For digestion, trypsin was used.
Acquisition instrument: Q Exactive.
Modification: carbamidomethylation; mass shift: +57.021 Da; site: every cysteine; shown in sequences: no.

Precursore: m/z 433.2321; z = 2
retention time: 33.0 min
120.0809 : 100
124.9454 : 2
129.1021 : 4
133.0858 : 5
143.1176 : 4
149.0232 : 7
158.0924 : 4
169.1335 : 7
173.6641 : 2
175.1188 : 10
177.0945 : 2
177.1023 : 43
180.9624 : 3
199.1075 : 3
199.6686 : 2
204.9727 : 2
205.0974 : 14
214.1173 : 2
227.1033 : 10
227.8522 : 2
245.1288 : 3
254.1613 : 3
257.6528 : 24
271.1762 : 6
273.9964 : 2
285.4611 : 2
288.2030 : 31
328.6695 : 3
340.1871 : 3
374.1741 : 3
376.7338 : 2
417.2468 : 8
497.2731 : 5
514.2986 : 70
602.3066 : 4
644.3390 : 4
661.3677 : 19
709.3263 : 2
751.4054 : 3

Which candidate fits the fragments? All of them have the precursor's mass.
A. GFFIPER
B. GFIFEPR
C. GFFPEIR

Option C: GFFPEIR. b and y ions matched in the spectrum: 5 for A, 3 for B and 7 for C.

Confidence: 99%
Annotation: 120.0809 is imm(F) | 158.0924 is y1-NH3 | 175.1188 is y1 | 177.1023 is a2 | 199.1075 is internal-PE-CO | 205.0974 is b2 | 227.1033 is internal-PE | 245.1288 is internal-FP | 257.6528 is y4++ | 271.1762 is y2-NH3 | 288.2030 is y2 | 340.1871 is internal-PEI | 374.1741 is internal-FPE | 417.2468 is y3 | 497.2731 is y4-NH3 | 514.2986 is y4 | 644.3390 is y5-NH3 | 661.3677 is y5